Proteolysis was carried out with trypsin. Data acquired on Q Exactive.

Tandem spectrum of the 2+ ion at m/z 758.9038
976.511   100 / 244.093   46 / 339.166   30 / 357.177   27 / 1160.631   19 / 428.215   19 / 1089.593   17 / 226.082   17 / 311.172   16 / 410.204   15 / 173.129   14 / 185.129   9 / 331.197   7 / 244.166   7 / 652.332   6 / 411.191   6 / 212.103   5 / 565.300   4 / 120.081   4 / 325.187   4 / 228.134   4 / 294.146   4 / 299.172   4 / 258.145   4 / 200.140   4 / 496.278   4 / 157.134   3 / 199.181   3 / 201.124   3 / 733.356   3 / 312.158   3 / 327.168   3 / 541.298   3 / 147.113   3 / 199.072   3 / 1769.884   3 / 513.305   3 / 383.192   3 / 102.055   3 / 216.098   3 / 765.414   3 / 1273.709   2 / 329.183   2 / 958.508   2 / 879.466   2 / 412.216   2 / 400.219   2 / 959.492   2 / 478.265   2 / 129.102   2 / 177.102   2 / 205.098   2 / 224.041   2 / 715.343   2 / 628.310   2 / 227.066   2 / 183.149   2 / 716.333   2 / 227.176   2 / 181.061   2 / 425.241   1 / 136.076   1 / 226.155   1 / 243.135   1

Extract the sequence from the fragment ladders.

Precursor neutral mass is 1515.793 Da (m/z 758.9038, charge state 2+).

With water plus a proton (19.018) as the starting point, the y ladder from the C-terminus reads:
y1 147.113: +128.095 = K
y2 244.166: +97.053 = P
y3 331.197: +87.031 = S
y4 478.265: +147.068 = F
y5 565.300: +87.035 = S
y6 652.332: +87.032 = S
y7 765.414: +113.082 = L/I
y8 879.466: +114.052 = N
y9 976.511: +97.045 = P
y10 1089.593: +113.082 = L/I
y11 1160.631: +71.038 = A
y12 1273.709: +113.078 = L/I
Whole peptide (MH+) minus the last y ion: 243.09 = a gap (could be D + Q, or E + N, or G + W, in either order)

b-ion ladder, read starting at the N-terminus, from a single proton (1.007):
b2 244.093: +243.086 = a gap (could be D + Q, or E + N, or G + W, in either order)
b3 357.177: +113.084 = L/I
b4 428.215: +71.038 = A
b5 541.298: +113.083 = L/I

Reading, N- to C-terminus: <gap 243.086>LALPNLSSFSPK (unresolved stretches are given as masses). Each L may be isoleucine.

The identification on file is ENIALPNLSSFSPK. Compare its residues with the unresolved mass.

243.086 Da is EN, whose residues add up to 243.086.
Whole peptide: calculated 1515.793 Da, measured 1515.793.

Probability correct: 99%
Fragment ions: y9 (976.51) | b2 (244.09) | b3-H2O (339.17) | b3 (357.18) | y11 (1160.63) | b4 (428.22) | y10 (1089.59) | b2-H2O (226.08) | b4-H2O (410.20) | int(LS-CO) (173.13) | int(IA) (185.13) | y3 (331.20) | y2 (244.17) | y6 (652.33) | b4-NH3 (411.19) | int(PN) (212.10) | y5 (565.30) | imm. F (120.08) | int(LPN) (325.19) | int(NI) (228.13) | int(NIA) (299.17) | int(NI-CO) (200.14) | int(IA-CO) (157.13) | int(LS) (201.12) | b5 (541.30) | y1 (147.11) | a5 (513.31) | a1 (102.06) | a2 (216.10) | y7 (765.41) | y12 (1273.71) | a3 (329.18) | y9-H2O (958.51) | y8 (879.47) | int(PNLS) (412.22) | a4 (400.22) | y9-NH3 (959.49) | y4 (478.27) | y1-H2O (129.10) | b2-NH3 (227.07) | y2-H2O (226.16)